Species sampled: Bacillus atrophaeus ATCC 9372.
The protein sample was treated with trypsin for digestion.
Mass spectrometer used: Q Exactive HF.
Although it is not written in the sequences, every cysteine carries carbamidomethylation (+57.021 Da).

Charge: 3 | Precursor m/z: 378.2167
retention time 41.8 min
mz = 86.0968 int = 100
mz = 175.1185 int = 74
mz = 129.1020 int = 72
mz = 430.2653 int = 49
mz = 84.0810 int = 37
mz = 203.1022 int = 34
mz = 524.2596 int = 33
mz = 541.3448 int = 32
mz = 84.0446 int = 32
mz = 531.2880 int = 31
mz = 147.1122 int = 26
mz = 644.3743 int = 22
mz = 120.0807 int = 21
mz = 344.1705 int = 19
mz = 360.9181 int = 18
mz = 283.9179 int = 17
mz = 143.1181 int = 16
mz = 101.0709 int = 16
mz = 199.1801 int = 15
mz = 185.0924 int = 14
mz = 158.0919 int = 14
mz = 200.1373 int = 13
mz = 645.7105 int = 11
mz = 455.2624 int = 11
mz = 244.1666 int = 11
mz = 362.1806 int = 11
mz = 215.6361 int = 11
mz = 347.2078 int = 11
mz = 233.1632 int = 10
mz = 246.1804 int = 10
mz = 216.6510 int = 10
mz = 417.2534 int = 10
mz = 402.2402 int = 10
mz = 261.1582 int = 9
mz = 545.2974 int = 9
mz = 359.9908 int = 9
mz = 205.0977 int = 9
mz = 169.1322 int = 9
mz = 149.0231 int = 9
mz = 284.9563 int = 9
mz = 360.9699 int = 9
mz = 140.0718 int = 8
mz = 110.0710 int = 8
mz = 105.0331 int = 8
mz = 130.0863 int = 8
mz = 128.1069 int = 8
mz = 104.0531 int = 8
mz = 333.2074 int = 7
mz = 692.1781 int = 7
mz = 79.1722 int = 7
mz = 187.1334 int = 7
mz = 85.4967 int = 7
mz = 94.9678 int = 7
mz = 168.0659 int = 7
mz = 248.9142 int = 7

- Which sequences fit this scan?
  AKFLQDPSVK, 99%

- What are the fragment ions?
  147.11 (y1+), 246.18 (y2+), 333.21 (y3+), 430.27 (y4+), 215.64 (y4++), 545.30 (y5+), 200.14 (b2+), 347.21 (b3+), 129.10 (y1-H2O+), 130.09 (y1-NH3+), 84.04 (Imm-Q-NH3), 84.08 (Imm-K-NH3), 86.10 (Imm-L/I), 101.07 (Imm-Q), 120.08 (Imm-F)

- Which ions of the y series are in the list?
  y1, y2, y3, y4 and y5.

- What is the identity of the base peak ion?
  The identity of the m/z 86.0968 peak is Imm-L/I: the immonium ion of leucine or isoleucine.